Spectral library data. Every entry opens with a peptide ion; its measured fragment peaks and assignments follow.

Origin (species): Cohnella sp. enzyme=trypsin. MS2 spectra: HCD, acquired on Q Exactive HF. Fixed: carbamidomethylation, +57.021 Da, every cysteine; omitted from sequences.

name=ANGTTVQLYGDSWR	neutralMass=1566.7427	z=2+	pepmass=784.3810
m/e;Relative intensity;annotation
101.071;0.12;imm(Q)
110.072;0.09;
129.103;0.07;
134.994;0.06;
136.076;0.15;imm(Y)
173.129;0.13;internal TV-28
175.119;0.14;y1
178.054;0.05;
185.165;0.10;
186.087;0.20;b2
201.124;0.22;internal TV
213.159;0.06;
216.706;0.08;
216.730;0.14;
223.156;0.11;
225.100;0.07;b3-18
225.126;0.06;
243.110;0.08;b3
251.150;0.07;
272.163;0.06;
275.171;0.06;
299.135;0.08;
303.517;0.24;
309.121;0.07;
313.187;0.05;
326.147;0.13;b4-18
344.157;0.07;b4
392.158;0.12;
409.183;0.12;
410.170;0.18;
427.194;0.19;b5-18
448.232;0.38;y3
491.228;0.07;
508.251;0.12;
509.238;0.20;
526.261;0.10;b6-18
527.250;0.07;b6-17
563.260;0.06;y4
584.351;0.14;
620.278;0.60;y5
654.319;0.07;b7-18
731.364;0.08;
766.362;0.06;
766.865;0.11;
768.379;0.06;
775.374;0.11;p-18^2+
775.875;0.13;p-17^2+
804.426;0.06;
896.431;0.58;y7
967.490;0.07;
1006.469;0.12;y8-18
1007.470;0.23;y8-17
1024.486;1.00;y8
1046.551;0.06;
1123.554;0.43;y9
1166.684;0.07;
1167.695;0.28;
1168.684;0.09;
1207.573;0.06;b12
1224.599;0.39;y10
1318.630;0.09;
1325.649;0.09;y11
1382.657;0.07;y12
1383.661;0.07;y12 M+1
Certainty: 0.99